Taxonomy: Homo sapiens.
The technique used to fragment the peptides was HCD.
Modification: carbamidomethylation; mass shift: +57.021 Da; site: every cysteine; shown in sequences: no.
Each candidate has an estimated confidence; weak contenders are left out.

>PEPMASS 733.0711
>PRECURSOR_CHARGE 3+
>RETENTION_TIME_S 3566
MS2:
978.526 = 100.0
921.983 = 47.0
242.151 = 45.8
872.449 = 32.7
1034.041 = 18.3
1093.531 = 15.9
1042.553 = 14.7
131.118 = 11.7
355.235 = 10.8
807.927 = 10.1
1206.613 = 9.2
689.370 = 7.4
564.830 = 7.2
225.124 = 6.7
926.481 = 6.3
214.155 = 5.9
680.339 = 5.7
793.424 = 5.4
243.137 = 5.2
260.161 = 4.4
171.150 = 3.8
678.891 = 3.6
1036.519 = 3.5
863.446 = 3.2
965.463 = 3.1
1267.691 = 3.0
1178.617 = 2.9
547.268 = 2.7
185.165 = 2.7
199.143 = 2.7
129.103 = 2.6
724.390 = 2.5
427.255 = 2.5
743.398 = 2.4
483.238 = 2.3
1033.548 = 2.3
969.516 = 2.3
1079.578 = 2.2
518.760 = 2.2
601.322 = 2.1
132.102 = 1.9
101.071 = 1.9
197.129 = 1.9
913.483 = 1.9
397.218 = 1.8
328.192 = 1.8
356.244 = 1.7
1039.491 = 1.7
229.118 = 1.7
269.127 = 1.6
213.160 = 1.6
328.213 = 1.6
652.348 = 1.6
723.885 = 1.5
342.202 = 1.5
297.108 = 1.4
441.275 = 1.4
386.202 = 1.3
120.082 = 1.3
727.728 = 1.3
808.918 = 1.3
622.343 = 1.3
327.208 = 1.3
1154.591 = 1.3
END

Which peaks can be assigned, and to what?
101.071 Q immonium; 132.102 y1; 185.165 internal-LV-CO; 213.160 internal-LV; 214.155 a2; 225.124 b2-NH3; 229.118 internal-VE; 242.151 b2; 243.137 internal-EL; 342.202 internal-LVE; 355.235 b3; 564.830 y10++; 622.343 y11++; 678.891 y12++; 807.927 y14++; 863.446 y15-H2O++; 872.449 y15++; 921.983 y16++; 969.516 y17-H2O++; 978.526 y17++; 1033.548 b18++; 1034.041 y18-NH3++; 1042.553 y18++

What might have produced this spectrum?
IQLVEEELDRAQERLATAL (confidence 0.90)

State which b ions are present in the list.
b2, b3 and b18.

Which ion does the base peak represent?
m/z 978.526 = y17++; the last 17 residues (LVEEELDRAQERLATAL), charge 2+.